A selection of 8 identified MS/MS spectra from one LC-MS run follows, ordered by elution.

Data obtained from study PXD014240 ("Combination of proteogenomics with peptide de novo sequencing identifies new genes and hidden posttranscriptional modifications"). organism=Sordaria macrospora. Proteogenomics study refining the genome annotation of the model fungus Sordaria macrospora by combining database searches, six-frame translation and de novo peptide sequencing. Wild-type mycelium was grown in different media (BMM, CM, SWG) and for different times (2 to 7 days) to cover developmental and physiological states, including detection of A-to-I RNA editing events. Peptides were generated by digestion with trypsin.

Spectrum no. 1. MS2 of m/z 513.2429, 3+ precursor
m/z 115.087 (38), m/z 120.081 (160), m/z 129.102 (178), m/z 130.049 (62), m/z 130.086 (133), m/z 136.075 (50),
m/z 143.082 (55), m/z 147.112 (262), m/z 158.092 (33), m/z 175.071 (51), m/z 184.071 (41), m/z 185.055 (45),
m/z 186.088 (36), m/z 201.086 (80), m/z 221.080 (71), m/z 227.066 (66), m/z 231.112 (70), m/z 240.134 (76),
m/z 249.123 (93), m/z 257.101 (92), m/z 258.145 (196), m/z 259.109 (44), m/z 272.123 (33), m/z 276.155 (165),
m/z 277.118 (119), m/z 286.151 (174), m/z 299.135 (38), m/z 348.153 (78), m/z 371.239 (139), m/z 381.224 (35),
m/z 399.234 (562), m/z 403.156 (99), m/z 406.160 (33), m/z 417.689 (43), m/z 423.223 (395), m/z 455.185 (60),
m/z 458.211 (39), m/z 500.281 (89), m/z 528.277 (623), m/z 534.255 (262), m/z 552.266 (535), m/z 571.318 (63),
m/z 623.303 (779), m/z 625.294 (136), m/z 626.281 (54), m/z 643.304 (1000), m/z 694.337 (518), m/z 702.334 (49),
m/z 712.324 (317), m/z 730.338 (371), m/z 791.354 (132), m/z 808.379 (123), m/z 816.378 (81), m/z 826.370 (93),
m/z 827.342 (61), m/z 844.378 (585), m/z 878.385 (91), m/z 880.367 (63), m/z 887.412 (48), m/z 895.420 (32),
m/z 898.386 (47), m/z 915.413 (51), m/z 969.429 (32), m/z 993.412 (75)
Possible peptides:
* RELEDSNAAEFEK (very high, 99%)
Intensity explained: 89%
Bond coverage: 11 of 12
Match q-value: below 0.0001
Measured neutral mass: 1536.707 Da
Fragment assignments:
m/z 115.087 (38) = internal-AA-CO, m/z 120.081 (160) = immonium F, m/z 129.102 (178) = y1-H2O, m/z 130.049 (62) = unassigned, m/z 130.086 (133) = y1-NH3, m/z 136.075 (50) = unassigned,
m/z 143.082 (55) = internal-AA, m/z 147.112 (262) = y1, m/z 158.092 (33) = internal-NA-CO, m/z 175.071 (51) = unassigned, m/z 184.071 (41) = unassigned, m/z 185.055 (45) = unassigned,
m/z 186.088 (36) = internal-NA, m/z 201.086 (80) = internal-AE, m/z 221.080 (71) = unassigned, m/z 227.066 (66) = unassigned, m/z 231.112 (70) = unassigned, m/z 240.134 (76) = unassigned,
m/z 249.123 (93) = internal-EF-CO, m/z 257.101 (92) = unassigned, m/z 258.145 (196) = y2-H2O, m/z 259.109 (44) = internal-EF-H2O, m/z 272.123 (33) = internal-AAE, m/z 276.155 (165) = y2,
m/z 277.118 (119) = internal-EF, m/z 286.151 (174) = b2, m/z 299.135 (38) = unassigned, m/z 348.153 (78) = internal-AEF, m/z 371.239 (139) = a3, m/z 381.224 (35) = b3-H2O,
m/z 399.234 (562) = b3, m/z 403.156 (99) = unassigned, m/z 406.160 (33) = internal-EFE, m/z 417.689 (43) = unassigned, m/z 423.223 (395) = y3, m/z 455.185 (60) = unassigned,
m/z 458.211 (39) = b8²⁺, m/z 500.281 (89) = a4, m/z 528.277 (623) = b4, m/z 534.255 (262) = y4-H2O, m/z 552.266 (535) = y4, m/z 571.318 (63) = unassigned,
m/z 623.303 (779) = y5, m/z 625.294 (136) = b5-H2O, m/z 626.281 (54) = b5-NH3, m/z 643.304 (1000) = b5, m/z 694.337 (518) = y6, m/z 702.334 (49) = unassigned,
m/z 712.324 (317) = b6-H2O, m/z 730.338 (371) = b6, m/z 791.354 (132) = y7-NH3, m/z 808.379 (123) = y7, m/z 816.378 (81) = a7, m/z 826.370 (93) = b7-H2O,
m/z 827.342 (61) = unassigned, m/z 844.378 (585) = b7, m/z 878.385 (91) = y8-NH3, m/z 880.367 (63) = unassigned, m/z 887.412 (48) = unassigned, m/z 895.420 (32) = y8,
m/z 898.386 (47) = b8-NH3, m/z 915.413 (51) = b8, m/z 969.429 (32) = b9-NH3, m/z 993.412 (75) = y9-NH3

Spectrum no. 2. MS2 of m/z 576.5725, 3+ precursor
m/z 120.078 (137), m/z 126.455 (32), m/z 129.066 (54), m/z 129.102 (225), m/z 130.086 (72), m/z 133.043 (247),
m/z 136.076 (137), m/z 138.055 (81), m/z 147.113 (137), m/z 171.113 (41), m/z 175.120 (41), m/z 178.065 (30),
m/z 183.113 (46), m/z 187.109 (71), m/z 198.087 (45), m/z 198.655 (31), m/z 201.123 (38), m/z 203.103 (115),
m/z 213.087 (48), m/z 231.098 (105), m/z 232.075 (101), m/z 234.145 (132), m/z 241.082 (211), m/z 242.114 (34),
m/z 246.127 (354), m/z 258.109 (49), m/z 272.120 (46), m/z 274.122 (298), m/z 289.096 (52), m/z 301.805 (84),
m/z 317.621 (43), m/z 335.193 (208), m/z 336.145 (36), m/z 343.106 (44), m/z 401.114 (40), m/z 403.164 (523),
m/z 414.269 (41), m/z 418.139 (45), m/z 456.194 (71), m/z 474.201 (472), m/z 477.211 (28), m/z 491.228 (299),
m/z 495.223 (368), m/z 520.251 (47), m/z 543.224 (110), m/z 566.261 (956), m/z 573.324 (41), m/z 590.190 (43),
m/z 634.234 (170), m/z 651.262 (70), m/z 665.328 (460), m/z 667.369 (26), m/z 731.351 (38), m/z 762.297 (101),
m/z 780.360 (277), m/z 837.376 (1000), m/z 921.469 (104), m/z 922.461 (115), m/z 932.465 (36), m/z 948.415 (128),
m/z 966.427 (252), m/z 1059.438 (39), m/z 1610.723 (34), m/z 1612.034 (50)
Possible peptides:
* C(+57.02)LEAC(+57.02)QEGDVAC(+57.02)TSK (very high, 99%)
Intensity explained: 72%
Bond coverage: 13 of 14
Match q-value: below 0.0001
Measured neutral mass: 1726.696 Da
Fragment assignments:
m/z 120.078 (137) = unassigned, m/z 126.455 (32) = unassigned, m/z 129.066 (54) = unassigned, m/z 129.102 (225) = y1-H2O, m/z 130.086 (72) = y1-NH3, m/z 133.043 (247) = a1,
m/z 136.076 (137) = unassigned, m/z 138.055 (81) = unassigned, m/z 147.113 (137) = y1, m/z 171.113 (41) = internal-VA, m/z 175.120 (41) = unassigned, m/z 178.065 (30) = unassigned,
m/z 183.113 (46) = unassigned, m/z 187.109 (71) = unassigned, m/z 198.087 (45) = unassigned, m/z 198.655 (31) = unassigned, m/z 201.123 (38) = unassigned, m/z 203.103 (115) = unassigned,
m/z 213.087 (48) = unassigned, m/z 231.098 (105) = unassigned, m/z 232.075 (101) = internal-AC(+57.02), m/z 234.145 (132) = y2, m/z 241.082 (211) = unassigned, m/z 242.114 (34) = unassigned,
m/z 246.127 (354) = a2, m/z 258.109 (49) = internal-QE, m/z 272.120 (46) = unassigned, m/z 274.122 (298) = b2, m/z 289.096 (52) = internal-C(+57.02)Q, m/z 301.805 (84) = unassigned,
m/z 317.621 (43) = unassigned, m/z 335.193 (208) = y3, m/z 336.145 (36) = unassigned, m/z 343.106 (44) = unassigned, m/z 401.114 (40) = unassigned, m/z 403.164 (523) = b3,
m/z 414.269 (41) = unassigned, m/z 418.139 (45) = internal-C(+57.02)QE, m/z 456.194 (71) = b4-H2O, m/z 474.201 (472) = b4, m/z 477.211 (28) = y4-H2O, m/z 491.228 (299) = unassigned,
m/z 495.223 (368) = y4, m/z 520.251 (47) = unassigned, m/z 543.224 (110) = unassigned, m/z 566.261 (956) = y5, m/z 573.324 (41) = unassigned, m/z 590.190 (43) = unassigned,
m/z 634.234 (170) = b5, m/z 651.262 (70) = unassigned, m/z 665.328 (460) = y6, m/z 667.369 (26) = unassigned, m/z 731.351 (38) = unassigned, m/z 762.297 (101) = b6,
m/z 780.360 (277) = y7, m/z 837.376 (1000) = y8, m/z 921.469 (104) = unassigned, m/z 922.461 (115) = unassigned, m/z 932.465 (36) = unassigned, m/z 948.415 (128) = y9-H2O,
m/z 966.427 (252) = y9, m/z 1059.438 (39) = unassigned, m/z 1610.723 (34) = unassigned, m/z 1612.034 (50) = unassigned

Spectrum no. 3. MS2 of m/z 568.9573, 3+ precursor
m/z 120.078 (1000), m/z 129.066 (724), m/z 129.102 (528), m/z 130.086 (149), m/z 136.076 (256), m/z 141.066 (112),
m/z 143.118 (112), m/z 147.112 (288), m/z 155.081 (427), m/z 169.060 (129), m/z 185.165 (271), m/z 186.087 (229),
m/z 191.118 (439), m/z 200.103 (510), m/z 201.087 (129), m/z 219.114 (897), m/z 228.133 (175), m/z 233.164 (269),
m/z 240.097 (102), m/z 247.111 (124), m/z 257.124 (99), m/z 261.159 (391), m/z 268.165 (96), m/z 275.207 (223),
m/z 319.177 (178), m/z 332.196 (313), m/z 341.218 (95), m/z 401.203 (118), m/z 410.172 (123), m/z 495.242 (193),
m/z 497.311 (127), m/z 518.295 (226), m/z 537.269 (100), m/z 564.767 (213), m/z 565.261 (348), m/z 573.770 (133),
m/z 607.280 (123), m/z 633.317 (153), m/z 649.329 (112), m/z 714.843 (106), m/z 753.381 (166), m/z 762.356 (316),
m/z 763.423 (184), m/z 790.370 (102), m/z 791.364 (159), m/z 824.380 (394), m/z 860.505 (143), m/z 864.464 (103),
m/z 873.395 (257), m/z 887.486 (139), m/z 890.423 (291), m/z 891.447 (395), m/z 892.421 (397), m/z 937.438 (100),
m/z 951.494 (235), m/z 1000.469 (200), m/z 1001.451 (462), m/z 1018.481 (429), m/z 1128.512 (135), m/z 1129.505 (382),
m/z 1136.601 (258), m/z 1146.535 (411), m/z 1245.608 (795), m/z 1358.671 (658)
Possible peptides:
* GAAFLVQQQEDNEKK (very high, 99%)
Intensity explained: 67%
Bond coverage: 12 of 14
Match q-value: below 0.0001
Measured neutral mass: 1703.850 Da
Fragment assignments:
m/z 120.078 (1000) = immonium F, m/z 129.066 (724) = b2, m/z 129.102 (528) = y1-H2O, m/z 130.086 (149) = y1-NH3, m/z 136.076 (256) = unassigned, m/z 141.066 (112) = unassigned,
m/z 143.118 (112) = unassigned, m/z 147.112 (288) = y1, m/z 155.081 (427) = unassigned, m/z 169.060 (129) = unassigned, m/z 185.165 (271) = unassigned, m/z 186.087 (229) = unassigned,
m/z 191.118 (439) = internal-AF-CO, m/z 200.103 (510) = b3, m/z 201.087 (129) = unassigned, m/z 219.114 (897) = internal-AF, m/z 228.133 (175) = internal-VQ, m/z 233.164 (269) = internal-FL-CO,
m/z 240.097 (102) = unassigned, m/z 247.111 (124) = unassigned, m/z 257.124 (99) = internal-QQ, m/z 261.159 (391) = internal-FL, m/z 268.165 (96) = unassigned, m/z 275.207 (223) = y2,
m/z 319.177 (178) = unassigned, m/z 332.196 (313) = internal-AFL, m/z 341.218 (95) = internal-LVQ, m/z 401.203 (118) = unassigned, m/z 410.172 (123) = unassigned, m/z 495.242 (193) = unassigned,
m/z 497.311 (127) = unassigned, m/z 518.295 (226) = y4, m/z 537.269 (100) = unassigned, m/z 564.767 (213) = y9-H2O²⁺, m/z 565.261 (348) = y9-NH3²⁺, m/z 573.770 (133) = y9²⁺,
m/z 607.280 (123) = unassigned, m/z 633.317 (153) = y5, m/z 649.329 (112) = unassigned, m/z 714.843 (106) = unassigned, m/z 753.381 (166) = y12²⁺, m/z 762.356 (316) = y6,
m/z 763.423 (184) = unassigned, m/z 790.370 (102) = unassigned, m/z 791.364 (159) = unassigned, m/z 824.380 (394) = unassigned, m/z 860.505 (143) = unassigned, m/z 864.464 (103) = unassigned,
m/z 873.395 (257) = y7-NH3, m/z 887.486 (139) = unassigned, m/z 890.423 (291) = y7, m/z 891.447 (395) = unassigned, m/z 892.421 (397) = unassigned, m/z 937.438 (100) = unassigned,
m/z 951.494 (235) = unassigned, m/z 1000.469 (200) = y8-H2O, m/z 1001.451 (462) = y8-NH3, m/z 1018.481 (429) = y8, m/z 1128.512 (135) = y9-H2O, m/z 1129.505 (382) = y9-NH3,
m/z 1136.601 (258) = unassigned, m/z 1146.535 (411) = y9, m/z 1245.608 (795) = y10, m/z 1358.671 (658) = y11

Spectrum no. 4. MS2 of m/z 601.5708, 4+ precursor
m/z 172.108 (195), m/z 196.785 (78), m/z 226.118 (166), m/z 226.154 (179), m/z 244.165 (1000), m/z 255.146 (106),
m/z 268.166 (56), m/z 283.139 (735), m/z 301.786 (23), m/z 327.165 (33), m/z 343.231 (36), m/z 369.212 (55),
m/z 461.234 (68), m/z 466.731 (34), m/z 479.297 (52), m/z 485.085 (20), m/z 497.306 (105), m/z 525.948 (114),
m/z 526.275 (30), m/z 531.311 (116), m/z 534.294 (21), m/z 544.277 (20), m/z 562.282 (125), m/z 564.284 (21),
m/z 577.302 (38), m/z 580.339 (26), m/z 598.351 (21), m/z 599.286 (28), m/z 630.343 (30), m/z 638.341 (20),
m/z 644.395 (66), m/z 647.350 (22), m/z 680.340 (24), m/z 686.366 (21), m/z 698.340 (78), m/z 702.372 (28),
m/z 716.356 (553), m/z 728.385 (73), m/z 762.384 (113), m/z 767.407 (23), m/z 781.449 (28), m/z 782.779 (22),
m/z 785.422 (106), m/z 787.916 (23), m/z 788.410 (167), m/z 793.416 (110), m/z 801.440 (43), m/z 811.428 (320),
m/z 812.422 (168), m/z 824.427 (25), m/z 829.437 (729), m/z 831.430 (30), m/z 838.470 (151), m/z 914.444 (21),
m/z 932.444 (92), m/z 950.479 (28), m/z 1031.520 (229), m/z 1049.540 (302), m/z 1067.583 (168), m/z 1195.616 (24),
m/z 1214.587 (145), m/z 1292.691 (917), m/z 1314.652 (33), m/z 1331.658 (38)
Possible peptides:
* SGSTKTPGLPGQPQTQGHLSTVPK (very high, 99%)
Intensity explained: 67%
Bond coverage: 12 of 23
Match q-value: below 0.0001
Measured neutral mass: 2402.254 Da
Fragment assignments:
m/z 172.108 (195) = unassigned, m/z 196.785 (78) = unassigned, m/z 226.118 (166) = internal-QP, m/z 226.154 (179) = y2-H2O, m/z 244.165 (1000) = y2, m/z 255.146 (106) = unassigned,
m/z 268.166 (56) = internal-PGL, m/z 283.139 (735) = internal-PGQ, m/z 301.786 (23) = unassigned, m/z 327.165 (33) = internal-PQT, m/z 343.231 (36) = y3, m/z 369.212 (55) = internal-TPGL,
m/z 461.234 (68) = b5, m/z 466.731 (34) = unassigned, m/z 479.297 (52) = unassigned, m/z 485.085 (20) = unassigned, m/z 497.306 (105) = unassigned, m/z 525.948 (114) = unassigned,
m/z 526.275 (30) = unassigned, m/z 531.311 (116) = y5, m/z 534.294 (21) = y10²⁺, m/z 544.277 (20) = unassigned, m/z 562.282 (125) = b6, m/z 564.284 (21) = unassigned,
m/z 577.302 (38) = unassigned, m/z 580.339 (26) = unassigned, m/z 598.351 (21) = unassigned, m/z 599.286 (28) = unassigned, m/z 630.343 (30) = unassigned, m/z 638.341 (20) = y12-NH3²⁺,
m/z 644.395 (66) = y6, m/z 647.350 (22) = unassigned, m/z 680.340 (24) = unassigned, m/z 686.366 (21) = unassigned, m/z 698.340 (78) = b8-H2O, m/z 702.372 (28) = y13-NH3²⁺,
m/z 716.356 (553) = b8, m/z 728.385 (73) = unassigned, m/z 762.384 (113) = unassigned, m/z 767.407 (23) = unassigned, m/z 781.449 (28) = y7, m/z 782.779 (22) = unassigned,
m/z 785.422 (106) = unassigned, m/z 787.916 (23) = y15²⁺, m/z 788.410 (167) = unassigned, m/z 793.416 (110) = unassigned, m/z 801.440 (43) = a9, m/z 811.428 (320) = b9-H2O,
m/z 812.422 (168) = unassigned, m/z 824.427 (25) = unassigned, m/z 829.437 (729) = b9, m/z 831.430 (30) = unassigned, m/z 838.470 (151) = y8, m/z 914.444 (21) = unassigned,
m/z 932.444 (92) = unassigned, m/z 950.479 (28) = unassigned, m/z 1031.520 (229) = unassigned, m/z 1049.540 (302) = unassigned, m/z 1067.583 (168) = y10, m/z 1195.616 (24) = unassigned,
m/z 1214.587 (145) = unassigned, m/z 1292.691 (917) = y12, m/z 1314.652 (33) = unassigned, m/z 1331.658 (38) = unassigned

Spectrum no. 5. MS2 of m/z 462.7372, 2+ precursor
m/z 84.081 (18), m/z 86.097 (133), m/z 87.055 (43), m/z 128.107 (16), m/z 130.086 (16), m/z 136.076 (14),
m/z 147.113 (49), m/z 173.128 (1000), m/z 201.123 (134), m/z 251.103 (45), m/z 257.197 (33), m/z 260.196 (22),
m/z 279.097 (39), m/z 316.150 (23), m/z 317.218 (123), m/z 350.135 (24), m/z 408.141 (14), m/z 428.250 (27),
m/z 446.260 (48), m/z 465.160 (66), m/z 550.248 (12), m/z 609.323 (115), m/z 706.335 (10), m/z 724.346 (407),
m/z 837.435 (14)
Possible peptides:
* SLDYEGLK (very high, 99%)
Intensity explained: 96%
Bond coverage: 7 of 7
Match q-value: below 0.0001
Measured neutral mass: 923.460 Da
Fragment assignments:
m/z 84.081 (18) = immonium K-NH3, m/z 86.097 (133) = immonium L/I, m/z 87.055 (43) = unassigned, m/z 128.107 (16) = unassigned, m/z 130.086 (16) = y1-NH3, m/z 136.076 (14) = immonium Y,
m/z 147.113 (49) = y1, m/z 173.128 (1000) = a2, m/z 201.123 (134) = b2, m/z 251.103 (45) = internal-DY-CO, m/z 257.197 (33) = unassigned, m/z 260.196 (22) = y2,
m/z 279.097 (39) = internal-DY, m/z 316.150 (23) = b3, m/z 317.218 (123) = y3, m/z 350.135 (24) = internal-YEG, m/z 408.141 (14) = internal-DYE, m/z 428.250 (27) = y4-H2O,
m/z 446.260 (48) = y4, m/z 465.160 (66) = internal-DYEG, m/z 550.248 (12) = unassigned, m/z 609.323 (115) = y5, m/z 706.335 (10) = y6-H2O, m/z 724.346 (407) = y6,
m/z 837.435 (14) = y7

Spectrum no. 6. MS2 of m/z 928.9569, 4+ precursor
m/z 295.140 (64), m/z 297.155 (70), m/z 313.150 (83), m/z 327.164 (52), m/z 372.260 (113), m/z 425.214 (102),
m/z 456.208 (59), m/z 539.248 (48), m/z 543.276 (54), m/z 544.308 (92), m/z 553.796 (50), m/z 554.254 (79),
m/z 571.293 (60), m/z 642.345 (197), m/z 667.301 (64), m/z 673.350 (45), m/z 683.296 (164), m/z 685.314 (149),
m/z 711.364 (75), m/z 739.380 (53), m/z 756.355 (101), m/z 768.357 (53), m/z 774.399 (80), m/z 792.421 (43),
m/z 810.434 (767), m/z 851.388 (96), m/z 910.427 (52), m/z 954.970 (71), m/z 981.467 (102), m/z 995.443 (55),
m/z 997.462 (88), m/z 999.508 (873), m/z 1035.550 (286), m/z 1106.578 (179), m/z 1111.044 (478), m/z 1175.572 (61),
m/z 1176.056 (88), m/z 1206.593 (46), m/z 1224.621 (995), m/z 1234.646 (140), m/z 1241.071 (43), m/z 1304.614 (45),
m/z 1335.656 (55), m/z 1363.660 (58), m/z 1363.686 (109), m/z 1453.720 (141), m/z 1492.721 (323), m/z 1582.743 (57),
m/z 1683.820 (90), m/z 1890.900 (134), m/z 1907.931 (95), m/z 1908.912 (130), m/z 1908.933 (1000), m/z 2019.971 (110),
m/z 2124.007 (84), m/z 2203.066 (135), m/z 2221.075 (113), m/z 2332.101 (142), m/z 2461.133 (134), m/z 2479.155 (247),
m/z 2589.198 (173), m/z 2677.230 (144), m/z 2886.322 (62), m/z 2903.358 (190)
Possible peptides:
* VKLDDAPAPQAQEEPSQPQTETQPQPQTEGDKPK (very high, 99%)
Intensity explained: 84%
Bond coverage: 17 of 33
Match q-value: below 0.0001
Measured neutral mass: 3711.798 Da
Fragment assignments:
m/z 295.140 (64) = internal-PSQ-H2O, m/z 297.155 (70) = internal-APQ, m/z 313.150 (83) = internal-PSQ, m/z 327.164 (52) = internal-PQT, m/z 372.260 (113) = y3, m/z 425.214 (102) = internal-PQAQ,
m/z 456.208 (59) = internal-PQTE, m/z 539.248 (48) = unassigned, m/z 543.276 (54) = unassigned, m/z 544.308 (92) = y5, m/z 553.796 (50) = b11²⁺, m/z 554.254 (79) = internal-PQAQE,
m/z 571.293 (60) = unassigned, m/z 642.345 (197) = b6, m/z 667.301 (64) = unassigned, m/z 673.350 (45) = y6, m/z 683.296 (164) = internal-PQAQEE, m/z 685.314 (149) = internal-PQTETQ,
m/z 711.364 (75) = unassigned, m/z 739.380 (53) = unassigned, m/z 756.355 (101) = unassigned, m/z 768.357 (53) = unassigned, m/z 774.399 (80) = y7, m/z 792.421 (43) = b8-H2O,
m/z 810.434 (767) = b8, m/z 851.388 (96) = unassigned, m/z 910.427 (52) = unassigned, m/z 954.970 (71) = y17²⁺, m/z 981.467 (102) = unassigned, m/z 995.443 (55) = unassigned,
m/z 997.462 (88) = unassigned, m/z 999.508 (873) = y9, m/z 1035.550 (286) = b10, m/z 1106.578 (179) = b11, m/z 1111.044 (478) = y20²⁺, m/z 1175.572 (61) = y21²⁺,
m/z 1176.056 (88) = unassigned, m/z 1206.593 (46) = unassigned, m/z 1224.621 (995) = y11, m/z 1234.646 (140) = b12, m/z 1241.071 (43) = unassigned, m/z 1304.614 (45) = unassigned,
m/z 1335.656 (55) = y12-NH3, m/z 1363.660 (58) = unassigned, m/z 1363.686 (109) = b13, m/z 1453.720 (141) = y13, m/z 1492.721 (323) = b14, m/z 1582.743 (57) = unassigned,
m/z 1683.820 (90) = y15, m/z 1890.900 (134) = y17-H2O, m/z 1907.931 (95) = unassigned, m/z 1908.912 (130) = unassigned, m/z 1908.933 (1000) = y17, m/z 2019.971 (110) = y18-NH3,
m/z 2124.007 (84) = y19, m/z 2203.066 (135) = y20-H2O, m/z 2221.075 (113) = y20, m/z 2332.101 (142) = y21-H2O, m/z 2461.133 (134) = y22-H2O, m/z 2479.155 (247) = y22,
m/z 2589.198 (173) = y23-H2O, m/z 2677.230 (144) = unassigned, m/z 2886.322 (62) = y26-NH3, m/z 2903.358 (190) = y26

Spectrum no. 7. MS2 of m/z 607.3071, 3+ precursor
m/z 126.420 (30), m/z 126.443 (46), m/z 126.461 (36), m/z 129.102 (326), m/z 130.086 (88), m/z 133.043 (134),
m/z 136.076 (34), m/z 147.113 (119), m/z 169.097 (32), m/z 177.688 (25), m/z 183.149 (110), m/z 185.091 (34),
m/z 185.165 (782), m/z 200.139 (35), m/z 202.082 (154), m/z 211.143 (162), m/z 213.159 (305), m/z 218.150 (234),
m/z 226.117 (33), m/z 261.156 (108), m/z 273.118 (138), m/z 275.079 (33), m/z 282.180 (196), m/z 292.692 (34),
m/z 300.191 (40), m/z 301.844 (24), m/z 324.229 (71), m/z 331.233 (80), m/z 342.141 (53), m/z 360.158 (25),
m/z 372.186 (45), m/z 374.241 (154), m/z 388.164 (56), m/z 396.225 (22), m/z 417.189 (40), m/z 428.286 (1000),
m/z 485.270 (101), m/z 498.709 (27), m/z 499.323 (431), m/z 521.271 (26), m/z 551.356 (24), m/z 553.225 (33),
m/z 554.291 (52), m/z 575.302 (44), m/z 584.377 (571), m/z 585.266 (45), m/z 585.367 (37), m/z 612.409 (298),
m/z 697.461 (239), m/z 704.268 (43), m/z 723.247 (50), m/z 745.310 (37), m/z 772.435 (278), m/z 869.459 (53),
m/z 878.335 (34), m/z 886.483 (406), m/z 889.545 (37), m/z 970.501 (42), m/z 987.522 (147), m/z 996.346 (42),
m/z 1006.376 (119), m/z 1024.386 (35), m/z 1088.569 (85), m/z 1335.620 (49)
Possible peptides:
* ETKPM(+15.99)C(+57.02)M(+15.99)NVLPLINK (high, 90%)
Intensity explained: 24%
Bond coverage: 6 of 14
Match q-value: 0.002
Measured neutral mass: 1818.899 Da
Fragment assignments:
m/z 126.420 (30) = unassigned, m/z 126.443 (46) = unassigned, m/z 126.461 (36) = unassigned, m/z 129.102 (326) = y1-H2O, m/z 130.086 (88) = y1-NH3, m/z 133.043 (134) = immonium C(cam),
m/z 136.076 (34) = unassigned, m/z 147.113 (119) = y1, m/z 169.097 (32) = unassigned, m/z 177.688 (25) = unassigned, m/z 183.149 (110) = unassigned, m/z 185.091 (34) = unassigned,
m/z 185.165 (782) = unassigned, m/z 200.139 (35) = unassigned, m/z 202.082 (154) = unassigned, m/z 211.143 (162) = unassigned, m/z 213.159 (305) = unassigned, m/z 218.150 (234) = unassigned,
m/z 226.117 (33) = unassigned, m/z 261.156 (108) = y2, m/z 273.118 (138) = unassigned, m/z 275.079 (33) = unassigned, m/z 282.180 (196) = unassigned, m/z 292.692 (34) = y5²⁺,
m/z 300.191 (40) = unassigned, m/z 301.844 (24) = unassigned, m/z 324.229 (71) = unassigned, m/z 331.233 (80) = unassigned, m/z 342.141 (53) = unassigned, m/z 360.158 (25) = unassigned,
m/z 372.186 (45) = unassigned, m/z 374.241 (154) = y3, m/z 388.164 (56) = unassigned, m/z 396.225 (22) = unassigned, m/z 417.189 (40) = unassigned, m/z 428.286 (1000) = unassigned,
m/z 485.270 (101) = unassigned, m/z 498.709 (27) = unassigned, m/z 499.323 (431) = unassigned, m/z 521.271 (26) = unassigned, m/z 551.356 (24) = unassigned, m/z 553.225 (33) = b9-H2O²⁺,
m/z 554.291 (52) = unassigned, m/z 575.302 (44) = unassigned, m/z 584.377 (571) = y5, m/z 585.266 (45) = b5-H2O, m/z 585.367 (37) = unassigned, m/z 612.409 (298) = unassigned,
m/z 697.461 (239) = y6, m/z 704.268 (43) = unassigned, m/z 723.247 (50) = unassigned, m/z 745.310 (37) = unassigned, m/z 772.435 (278) = unassigned, m/z 869.459 (53) = unassigned,
m/z 878.335 (34) = unassigned, m/z 886.483 (406) = unassigned, m/z 889.545 (37) = unassigned, m/z 970.501 (42) = unassigned, m/z 987.522 (147) = unassigned, m/z 996.346 (42) = unassigned,
m/z 1006.376 (119) = b8-H2O, m/z 1024.386 (35) = b8, m/z 1088.569 (85) = unassigned, m/z 1335.620 (49) = unassigned

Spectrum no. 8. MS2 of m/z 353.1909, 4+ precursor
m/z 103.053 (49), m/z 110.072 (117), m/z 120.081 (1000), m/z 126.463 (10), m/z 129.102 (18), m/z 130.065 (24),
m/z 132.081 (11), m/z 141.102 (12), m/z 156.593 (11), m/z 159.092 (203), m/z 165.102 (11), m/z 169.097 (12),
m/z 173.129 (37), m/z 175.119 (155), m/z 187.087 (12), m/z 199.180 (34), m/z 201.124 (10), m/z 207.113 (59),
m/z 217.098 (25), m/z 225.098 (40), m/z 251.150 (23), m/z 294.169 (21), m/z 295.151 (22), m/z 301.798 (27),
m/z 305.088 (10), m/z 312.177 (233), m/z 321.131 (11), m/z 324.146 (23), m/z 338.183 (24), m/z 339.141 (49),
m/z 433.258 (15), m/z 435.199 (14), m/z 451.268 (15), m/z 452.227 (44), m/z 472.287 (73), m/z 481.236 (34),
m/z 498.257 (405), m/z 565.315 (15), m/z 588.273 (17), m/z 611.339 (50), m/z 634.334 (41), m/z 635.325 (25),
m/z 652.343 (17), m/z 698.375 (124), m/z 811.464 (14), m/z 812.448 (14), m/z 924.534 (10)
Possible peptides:
* FNSHLISIWHR (very high, 99%)
Intensity explained: 83%
Bond coverage: 7 of 10
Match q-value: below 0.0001
Measured neutral mass: 1408.734 Da
Fragment assignments:
m/z 103.053 (49) = unassigned, m/z 110.072 (117) = immonium H, m/z 120.081 (1000) = immonium F, m/z 126.463 (10) = unassigned, m/z 129.102 (18) = unassigned, m/z 130.065 (24) = unassigned,
m/z 132.081 (11) = unassigned, m/z 141.102 (12) = unassigned, m/z 156.593 (11) = y2²⁺, m/z 159.092 (203) = immonium W, m/z 165.102 (11) = unassigned, m/z 169.097 (12) = unassigned,
m/z 173.129 (37) = internal-IS-CO, m/z 175.119 (155) = y1, m/z 187.087 (12) = unassigned, m/z 199.180 (34) = unassigned, m/z 201.124 (10) = internal-IS, m/z 207.113 (59) = unassigned,
m/z 217.098 (25) = unassigned, m/z 225.098 (40) = internal-SH, m/z 251.150 (23) = internal-HL, m/z 294.169 (21) = y2-H2O, m/z 295.151 (22) = y2-NH3, m/z 301.798 (27) = unassigned,
m/z 305.088 (10) = unassigned, m/z 312.177 (233) = y2, m/z 321.131 (11) = internal-NSH-H2O, m/z 324.146 (23) = internal-WH, m/z 338.183 (24) = internal-SHL, m/z 339.141 (49) = internal-NSH,
m/z 433.258 (15) = unassigned, m/z 435.199 (14) = unassigned, m/z 451.268 (15) = internal-SHLI, m/z 452.227 (44) = internal-NSHL, m/z 472.287 (73) = unassigned, m/z 481.236 (34) = y3-NH3,
m/z 498.257 (405) = y3, m/z 565.315 (15) = unassigned, m/z 588.273 (17) = unassigned, m/z 611.339 (50) = y4, m/z 634.334 (41) = unassigned, m/z 635.325 (25) = unassigned,
m/z 652.343 (17) = unassigned, m/z 698.375 (124) = y5, m/z 811.464 (14) = y6, m/z 812.448 (14) = unassigned, m/z 924.534 (10) = y7